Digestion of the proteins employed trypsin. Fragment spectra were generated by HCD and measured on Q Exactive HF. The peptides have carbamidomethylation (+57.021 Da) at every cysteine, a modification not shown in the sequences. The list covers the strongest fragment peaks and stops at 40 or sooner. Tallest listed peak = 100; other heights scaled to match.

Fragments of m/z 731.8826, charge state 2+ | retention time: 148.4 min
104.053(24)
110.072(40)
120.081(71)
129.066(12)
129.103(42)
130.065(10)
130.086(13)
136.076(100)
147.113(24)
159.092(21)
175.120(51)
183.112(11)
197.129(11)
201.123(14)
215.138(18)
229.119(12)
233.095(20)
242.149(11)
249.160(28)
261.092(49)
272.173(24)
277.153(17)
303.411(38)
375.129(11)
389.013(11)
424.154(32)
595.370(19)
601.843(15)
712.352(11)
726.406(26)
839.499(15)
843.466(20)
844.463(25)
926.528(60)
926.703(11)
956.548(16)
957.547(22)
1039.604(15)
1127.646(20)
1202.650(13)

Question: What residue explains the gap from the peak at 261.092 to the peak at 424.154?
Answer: Observed 163.062, residue mass 163.063, matched to tyrosine (Y).

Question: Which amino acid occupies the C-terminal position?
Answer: Arginine (R)

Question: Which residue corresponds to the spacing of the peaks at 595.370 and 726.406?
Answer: Delta = 131.036; match: methionine (M) (residue mass 131.040).

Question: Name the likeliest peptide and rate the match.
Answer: MEYLSLMHAIVR (prob. 99%)

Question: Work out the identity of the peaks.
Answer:
ion	m/z
imm. M	104.05
imm. H	110.07
imm. Y	136.08
y1	175.12
LS-H2O internal	183.11
LS internal	201.12
a2	233.10
b2	261.09
b3	424.15
y5	595.37
y10(2+)	601.84
y6	726.41
y7	839.50
y8	926.53
y9	1039.60

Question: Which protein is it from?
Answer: NCK-interacting protein with SH3 domain (NCKIPSD, Q9NZQ3), residues 658 to 669.

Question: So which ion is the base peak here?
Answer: The peak at m/z 136.076 is imm. Y: the immonium ion of tyrosine.